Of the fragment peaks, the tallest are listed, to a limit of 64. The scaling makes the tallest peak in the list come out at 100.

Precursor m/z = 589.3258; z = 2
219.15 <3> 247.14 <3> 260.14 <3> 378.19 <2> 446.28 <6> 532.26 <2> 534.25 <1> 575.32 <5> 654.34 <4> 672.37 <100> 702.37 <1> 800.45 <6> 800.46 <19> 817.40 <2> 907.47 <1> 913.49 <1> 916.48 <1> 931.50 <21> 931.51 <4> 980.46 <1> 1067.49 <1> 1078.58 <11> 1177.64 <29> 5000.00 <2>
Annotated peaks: y(4) at 446.28, y(5) +E at 575.32, y(6) +P at 672.37, y(7) +K at 800.46, y(8) +M at 931.50, y(9) +F at 1078.58, b(2) +VF at 247.14, b(3) +M at 378.19, y(8)-H2O at 913.49, a(2) at 219.15, prec at 1177.64, int MK at 260.14
Matches:
- VFMKPESALR (confident)
Calculated mass: 1176.6325 Da
Matched intensity: 88%
Bonds covered: 6 of 9
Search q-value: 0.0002

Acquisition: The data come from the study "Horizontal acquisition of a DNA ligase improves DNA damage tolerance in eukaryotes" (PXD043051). The analysed material came from Adineta vaga. The sample: material: whole animal soluble protein extract. The proteins had been digested by trypsin. Recorded on timsTOF Pro.